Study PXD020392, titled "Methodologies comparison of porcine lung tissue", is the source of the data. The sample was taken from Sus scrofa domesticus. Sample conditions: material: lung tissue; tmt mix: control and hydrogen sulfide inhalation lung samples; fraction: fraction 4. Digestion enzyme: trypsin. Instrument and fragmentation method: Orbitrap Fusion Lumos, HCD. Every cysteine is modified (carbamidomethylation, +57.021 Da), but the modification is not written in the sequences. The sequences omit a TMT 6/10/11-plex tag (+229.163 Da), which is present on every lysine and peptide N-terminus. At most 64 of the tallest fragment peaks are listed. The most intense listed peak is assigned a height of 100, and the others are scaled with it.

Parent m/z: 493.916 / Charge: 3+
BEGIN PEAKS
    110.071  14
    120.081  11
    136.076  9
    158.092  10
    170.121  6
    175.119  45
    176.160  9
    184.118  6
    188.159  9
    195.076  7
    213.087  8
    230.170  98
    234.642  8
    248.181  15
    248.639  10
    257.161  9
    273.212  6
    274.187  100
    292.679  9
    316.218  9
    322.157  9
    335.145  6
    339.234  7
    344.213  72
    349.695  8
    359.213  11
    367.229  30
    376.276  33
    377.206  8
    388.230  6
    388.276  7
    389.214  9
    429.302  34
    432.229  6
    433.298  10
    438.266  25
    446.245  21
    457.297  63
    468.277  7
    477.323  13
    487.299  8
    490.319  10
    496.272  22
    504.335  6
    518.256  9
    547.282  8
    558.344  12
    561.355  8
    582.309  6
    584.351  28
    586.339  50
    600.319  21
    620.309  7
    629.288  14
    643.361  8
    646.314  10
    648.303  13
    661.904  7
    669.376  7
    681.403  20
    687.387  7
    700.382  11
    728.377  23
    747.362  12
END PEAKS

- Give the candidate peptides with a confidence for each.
  NIEM[Oxidation]TQEDVR
ID confidence: firm

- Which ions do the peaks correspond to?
  274.187 (y2), 230.170 (cleaved tag), 344.213 (b1), 457.297 (b2), 586.339 (b3), 175.119 (y1), 429.302 (a2), 629.288 (y5-17), 558.344 (a3), 747.362 (y6), 646.314 (y5), 158.092 (y1-17), 389.214 (y3), 316.218 (a1), 518.256 (y4), 257.161 (y2-17), 669.376 (b4-64)

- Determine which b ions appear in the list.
  b1, b2 and b3.

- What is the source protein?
  U5 small nuclear ribonucleoprotein 200 kDa helicase (SNRNP200, A0A8D1TH80), residues 647 to 656.

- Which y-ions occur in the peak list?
  y1, y2, y3, y4, y5 and y6.

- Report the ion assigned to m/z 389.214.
  Identity of m/z 389.214: y3 - the last 3 residues (DVR), charge 1+.